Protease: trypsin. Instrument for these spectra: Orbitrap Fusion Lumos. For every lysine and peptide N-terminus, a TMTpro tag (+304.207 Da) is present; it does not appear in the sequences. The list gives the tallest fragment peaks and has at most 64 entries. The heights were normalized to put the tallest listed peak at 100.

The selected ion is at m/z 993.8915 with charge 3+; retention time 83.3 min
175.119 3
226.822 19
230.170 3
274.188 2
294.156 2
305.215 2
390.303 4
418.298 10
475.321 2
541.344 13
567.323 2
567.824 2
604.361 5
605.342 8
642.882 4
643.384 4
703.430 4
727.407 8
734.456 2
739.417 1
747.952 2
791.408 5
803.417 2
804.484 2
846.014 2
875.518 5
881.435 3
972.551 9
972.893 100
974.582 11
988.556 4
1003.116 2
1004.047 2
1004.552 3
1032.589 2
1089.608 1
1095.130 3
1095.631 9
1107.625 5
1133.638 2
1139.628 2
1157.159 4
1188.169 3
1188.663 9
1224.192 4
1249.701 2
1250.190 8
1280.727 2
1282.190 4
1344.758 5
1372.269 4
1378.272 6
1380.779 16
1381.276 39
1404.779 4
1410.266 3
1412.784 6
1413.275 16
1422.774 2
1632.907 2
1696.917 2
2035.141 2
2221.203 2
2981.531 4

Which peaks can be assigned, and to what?
175.119  y1 +R
274.188  y2 +V
605.342  y5 +ALM[Oxidation]
791.408  y7 +AD
1188.663  y23^2
418.298  b1 +L
475.321  b2 +G
604.361  b3 +E
703.430  b4 +V
804.484  b5 +T
875.518  b6 +A
974.582  b7 +V
642.882  b10^2 +PGR
747.952  b12^2 +PI
846.014  b14^2 +PV
1095.130  b19^2
1188.169  b21^2 +AD
541.344  y5-CH4SO
727.407  y7-CH4SO
390.303  a1
305.215  whole tag
643.384  b10^2 iso1

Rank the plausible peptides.
  LGEVTAVPGRPIPVAQLADADALM[Oxidation]VR (prob. 99%)